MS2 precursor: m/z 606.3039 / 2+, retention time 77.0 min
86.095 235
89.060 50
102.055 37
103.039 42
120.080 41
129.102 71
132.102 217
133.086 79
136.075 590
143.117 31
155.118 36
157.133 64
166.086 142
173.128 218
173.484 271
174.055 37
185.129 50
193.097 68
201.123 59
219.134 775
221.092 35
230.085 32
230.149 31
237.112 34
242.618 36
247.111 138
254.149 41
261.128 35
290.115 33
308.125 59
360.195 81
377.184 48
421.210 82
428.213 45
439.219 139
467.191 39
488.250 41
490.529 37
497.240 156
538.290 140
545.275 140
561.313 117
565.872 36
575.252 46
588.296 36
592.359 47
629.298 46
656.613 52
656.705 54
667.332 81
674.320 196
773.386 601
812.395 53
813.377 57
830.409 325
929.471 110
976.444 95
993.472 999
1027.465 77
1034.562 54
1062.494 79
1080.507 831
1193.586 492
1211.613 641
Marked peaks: 993.47 -> b9, 1080.51 -> b10, 219.13 -> y2, 773.39 -> b7, 136.08 -> imm. Y, 830.41 -> b8, 86.10 -> imm. L/I, 132.10 -> y1, 674.32 -> b6, 545.28 -> b5, 538.29 -> y5, 439.22 -> y4, 247.11 -> b2, 929.47 -> b9-CH4SO, 976.44 -> b9-NH3, 421.21 -> y4-H2O, 667.33 -> y6, 360.20 -> b3, 1062.49 -> b10-H2O, 193.10 -> int GY-CO, 308.13 -> int GYS, 201.12 -> y2-H2O, 813.38 -> b8-NH3, 812.40 -> b8-H2O, 428.21 -> int LGQE, 102.06 -> imm. E, 261.13 -> int M[Oxidation]L, 221.09 -> int GY, 290.12 -> int GYS-H2O
Sequences that fit:
* VM[Oxidation]LGQEVGYSI: high
Modified residues: oxidation on M2 | Theoretical neutral mass: 1210.5904 Da | Mass error: +2.4 ppm | Backbone bonds with an ion: 8 of 10 | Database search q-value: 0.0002 | Protein match: ATP-dependent RNA helicase DHX15 (DHX15, O43143) | Position in protein: 211-221 | Protein's organism: Homo sapiens | Observed mass: 1210.593 Da | Order not shown by the fragments: V1-M2, G4-Q5

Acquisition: Source organism: Homo sapiens. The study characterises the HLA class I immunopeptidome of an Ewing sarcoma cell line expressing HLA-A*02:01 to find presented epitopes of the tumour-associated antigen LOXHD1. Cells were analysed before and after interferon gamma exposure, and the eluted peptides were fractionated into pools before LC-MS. Sample conditions: run type: fraction series; strain: SK-N-MC expressing HLA-A*02:01; material: cells; health: Ewing sarcoma; treatment: untreated; extract: HLA class I peptides (bb7.2 immunoprecipitation); fraction: 4. Was there a digestion step? No, the peptides were measured without protease treatment. Acquired on Orbitrap Fusion.